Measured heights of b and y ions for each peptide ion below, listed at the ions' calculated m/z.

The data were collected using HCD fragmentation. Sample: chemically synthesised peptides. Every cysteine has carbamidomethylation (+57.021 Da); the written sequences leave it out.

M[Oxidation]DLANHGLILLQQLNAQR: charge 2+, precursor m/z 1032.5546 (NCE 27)
x 175.119 | i 28 | ion y1
x 263.070 | i 15 | ion b2
x 303.178 | i 15 | ion y2
x 374.215 | i 18 | ion y3
x 376.154 | i 18 | ion b3
x 447.191 | i 11 | ion b4
x 488.258 | i 34 | ion y4
x 561.234 | i 18 | ion b5
x 601.342 | i 19 | ion y5
x 698.293 | i 54 | ion b6
x 729.400 | i 41 | ion y6
x 752.441 | i 31 | ion y13^2+
x 755.314 | i 14 | ion b7
x 809.463 | i 22 | ion y14^2+
x 844.981 | i 13 | ion y15^2+
x 857.459 | i 46 | ion y7
x 868.398 | i 35 | ion b8
x 901.523 | i 100 | ion y16^2+
x 970.543 | i 66 | ion y8
x 981.482 | i 43 | ion b9
x 1083.627 | i 93 | ion y9
x 1094.566 | i 46 | ion b10
x 1196.711 | i 55 | ion y10
x 1207.650 | i 11 | ion b11
x 1309.795 | i 18 | ion y11
x 1366.817 | i 100 | ion y12
x 1503.875 | i 29 | ion y13
x 1576.852 | i 16 | ion b14
x 1617.918 | i 10 | ion y14
x 1889.990 | i 8 | ion b17

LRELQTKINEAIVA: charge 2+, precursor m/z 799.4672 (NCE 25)
x 189.123 | i 2 | ion y2
x 270.192 | i 2 | ion b2
x 512.319 | i 5 | ion b4
x 613.349 | i 11 | ion b10^2+
x 640.378 | i 17 | ion b5
x 648.867 | i 37 | ion b11^2+
x 705.409 | i 100 | ion b12^2+
x 741.425 | i 20 | ion b6
x 754.943 | i 85 | ion b13^2+
x 869.520 | i 9 | ion b7
x 958.557 | i 2 | ion y9
x 982.604 | i 11 | ion b8
x 1096.647 | i 2 | ion b9
x 1225.690 | i 2 | ion b10
x 1296.727 | i 1 | ion b11
x 1409.811 | i 2 | ion b12

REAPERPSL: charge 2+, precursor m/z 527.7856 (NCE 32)
x 132.102 | i 5 | ion y1
x 219.134 | i 7 | ion y2
x 286.151 | i 13 | ion b2
x 292.145 | i 4 | ion b5^2+
x 316.187 | i 44 | ion y3
x 349.695 | i 6 | ion y6^2+
x 357.188 | i 27 | ion b3
x 370.196 | i 100 | ion b6^2+
x 418.722 | i 4 | ion b7^2+
x 454.241 | i 8 | ion b4
x 462.238 | i 20 | ion b8^2+
x 472.288 | i 18 | ion y4
x 583.283 | i 36 | ion b5
x 698.383 | i 28 | ion y6
x 739.385 | i 6 | ion b6
x 769.420 | i 42 | ion y7
x 898.463 | i 36 | ion y8

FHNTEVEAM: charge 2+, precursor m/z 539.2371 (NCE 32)
x 150.058 | i 100 | ion y1
x 221.095 | i 38 | ion y2
x 285.135 | i 28 | ion b2
x 399.178 | i 12 | ion b3
x 500.225 | i 8 | ion b4
x 629.268 | i 39 | ion b5
x 728.336 | i 30 | ion b6
x 857.379 | i 31 | ion b7
x 928.416 | i 8 | ion b8

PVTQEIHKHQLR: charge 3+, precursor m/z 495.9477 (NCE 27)
x 175.119 | i 2 | ion y1
x 197.128 | i 13 | ion b2
x 277.164 | i 2 | ion y4^2+
x 288.203 | i 1 | ion y2
x 298.176 | i 2 | ion b3
x 341.211 | i 3 | ion y5^2+
x 403.214 | i 1 | ion b7^2+
x 409.741 | i 4 | ion y6^2+
x 416.262 | i 2 | ion y3
x 466.283 | i 6 | ion y7^2+
x 467.261 | i 3 | ion b8^2+
x 530.804 | i 4 | ion y8^2+
x 535.791 | i 1 | ion b9^2+
x 553.320 | i 10 | ion y4
x 555.277 | i 2 | ion b5
x 594.833 | i 4 | ion y9^2+
x 599.820 | i 1 | ion b10^2+
x 645.357 | i 100 | ion y10^2+
x 656.362 | i 1 | ion b11^2+
x 668.361 | i 1 | ion b6
x 681.415 | i 4 | ion y5
x 694.891 | i 29 | ion y11^2+
x 805.420 | i 1 | ion b7
x 818.474 | i 4 | ion y6
x 931.558 | i 1 | ion y7
x 933.515 | i 1 | ion b8
x 1060.601 | i 1 | ion y8

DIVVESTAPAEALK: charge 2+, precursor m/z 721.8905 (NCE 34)
x 147.113 | i 8 | ion y1
x 229.118 | i 100 | ion b2
x 260.197 | i 5 | ion y2
x 328.187 | i 74 | ion b3
x 331.234 | i 10 | ion y3
x 427.255 | i 10 | ion b4
x 460.277 | i 6 | ion y4
x 531.314 | i 1 | ion y5
x 556.298 | i 3 | ion b5
x 628.366 | i 45 | ion y6
x 643.330 | i 1 | ion b6
x 699.404 | i 17 | ion y7
x 800.451 | i 11 | ion y8
x 887.483 | i 24 | ion y9
x 1016.526 | i 26 | ion y10
x 1115.594 | i 16 | ion y11
x 1214.663 | i 2 | ion y12

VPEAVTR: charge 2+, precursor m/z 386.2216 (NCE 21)
x 175.119 | i 1 | ion y1
x 197.128 | i 4 | ion b2
x 276.167 | i 1 | ion y2
x 326.171 | i 1 | ion b3
x 336.687 | i 100 | ion y6^2+
x 375.235 | i 2 | ion y3
x 397.208 | i 1 | ion b4
x 446.272 | i 5 | ion y4
x 496.277 | i 1 | ion b5
x 575.315 | i 12 | ion y5
x 672.367 | i 11 | ion y6

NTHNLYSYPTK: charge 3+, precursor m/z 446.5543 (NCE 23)
x 147.113 | i 4 | ion y1
x 173.110 | i 3 | ion y3^2+
x 216.098 | i 1 | ion b2
x 248.160 | i 2 | ion y2
x 254.642 | i 3 | ion y4^2+
x 290.646 | i 5 | ion b5^2+
x 298.158 | i 4 | ion y5^2+
x 345.213 | i 52 | ion y3
x 353.157 | i 2 | ion b3
x 372.177 | i 3 | ion b6^2+
x 379.690 | i 6 | ion y6^2+
x 415.693 | i 3 | ion b7^2+
x 467.200 | i 9 | ion b4
x 508.277 | i 18 | ion y4
x 561.783 | i 6 | ion y9^2+
x 580.284 | i 38 | ion b5
x 595.309 | i 100 | ion y5
x 612.306 | i 13 | ion y10^2+
x 743.347 | i 5 | ion b6
x 758.372 | i 18 | ion y6
x 830.379 | i 6 | ion b7
x 985.499 | i 1 | ion y8